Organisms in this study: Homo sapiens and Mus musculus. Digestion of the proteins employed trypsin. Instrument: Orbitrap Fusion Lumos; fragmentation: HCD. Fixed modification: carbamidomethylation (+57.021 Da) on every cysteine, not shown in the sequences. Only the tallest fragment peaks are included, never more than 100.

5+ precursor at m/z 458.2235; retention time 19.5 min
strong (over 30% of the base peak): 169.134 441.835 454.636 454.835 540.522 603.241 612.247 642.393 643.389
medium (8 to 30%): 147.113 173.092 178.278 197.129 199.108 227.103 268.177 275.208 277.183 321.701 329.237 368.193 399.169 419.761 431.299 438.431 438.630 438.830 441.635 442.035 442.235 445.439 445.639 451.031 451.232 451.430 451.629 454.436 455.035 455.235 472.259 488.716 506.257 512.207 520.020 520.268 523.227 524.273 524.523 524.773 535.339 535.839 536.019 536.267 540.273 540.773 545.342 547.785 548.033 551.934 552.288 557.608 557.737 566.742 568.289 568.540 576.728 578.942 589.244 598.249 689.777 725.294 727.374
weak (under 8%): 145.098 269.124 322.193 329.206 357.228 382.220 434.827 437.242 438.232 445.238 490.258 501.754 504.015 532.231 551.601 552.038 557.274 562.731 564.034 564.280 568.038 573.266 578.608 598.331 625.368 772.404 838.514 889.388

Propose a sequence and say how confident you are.
ATDNHVNHSSCPEPVPNGVKK
Posterior probability: 99%

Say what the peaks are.
145.098 is a2, 147.113 is y1, 173.092 is b2, 269.124 is internal PNG, 275.208 is y2, 321.701 is y6(2+), 368.193 is internal VPNG, 419.761 is y8(2+), 431.299 is y4, 488.716 is b9(2+), 523.227 is b10-H2O(2+), 532.231 is b10(2+), 545.342 is y5, 603.241 is b11-H2O(2+), 612.247 is b11(2+), 625.368 is y6-NH3, 642.393 is y6, 725.294 is b13(2+), 838.514 is y8, 889.388 is b8

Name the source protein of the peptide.
M-phase phosphoprotein 9 (MPHOSPH9, Q99550, Homo sapiens), residues 1052 to 1072.